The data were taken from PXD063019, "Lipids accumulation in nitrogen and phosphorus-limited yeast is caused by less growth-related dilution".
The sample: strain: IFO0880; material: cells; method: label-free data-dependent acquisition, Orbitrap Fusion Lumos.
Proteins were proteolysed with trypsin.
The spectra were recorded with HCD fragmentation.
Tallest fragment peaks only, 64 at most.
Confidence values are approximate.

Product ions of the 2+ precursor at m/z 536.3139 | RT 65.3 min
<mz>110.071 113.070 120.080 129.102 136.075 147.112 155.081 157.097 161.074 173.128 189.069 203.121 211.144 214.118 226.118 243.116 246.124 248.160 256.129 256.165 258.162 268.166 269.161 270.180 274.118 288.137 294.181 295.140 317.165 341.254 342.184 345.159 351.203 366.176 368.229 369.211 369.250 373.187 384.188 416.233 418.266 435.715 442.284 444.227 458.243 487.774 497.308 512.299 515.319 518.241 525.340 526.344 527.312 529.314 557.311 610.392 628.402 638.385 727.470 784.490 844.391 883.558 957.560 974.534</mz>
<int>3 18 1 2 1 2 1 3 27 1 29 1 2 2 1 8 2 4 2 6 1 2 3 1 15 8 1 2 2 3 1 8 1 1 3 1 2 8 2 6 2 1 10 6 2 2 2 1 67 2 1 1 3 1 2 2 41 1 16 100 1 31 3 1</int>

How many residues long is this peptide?
The peptide has 11 residues.

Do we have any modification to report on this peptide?
None to report.

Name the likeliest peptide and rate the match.
GMVGVIPGLTK
Confidence: very strong

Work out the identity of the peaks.
129.102: y1-H2O
147.112: y1
155.081: int(PG)
157.097: int(VG)
161.074: a2
189.069: b2
211.144: int(IP)
248.160: y2
256.165: int(VGV)
258.162: y5++
268.166: int(IPG)
270.180: int(GVI)
288.137: b3
317.165: a4
345.159: b4
369.211: int(PGLT)
369.250: int(VGVI)
416.233: a5
418.266: y4
442.284: y9++
444.227: b5
497.308: y5-H2O
515.319: y5
527.312: p-H2O++
529.314: a6
557.311: b6
610.392: y6-H2O
628.402: y6
727.470: y7
784.490: y8
883.558: y9

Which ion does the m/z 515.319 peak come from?
The ion at m/z 515.319 is y5, corresponding to the last 5 residues (PGLTK), charge 1+.

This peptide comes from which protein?
RHTO0S02e14950g1_1 (RHTO0S_02e14950g, A0A061ARY0, Rhodotorula toruloides), residues 29 to 39 (other genes whose proteins hold it: 1).

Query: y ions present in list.
y1, y2, y4, y5, y6, y7, y8 and y9.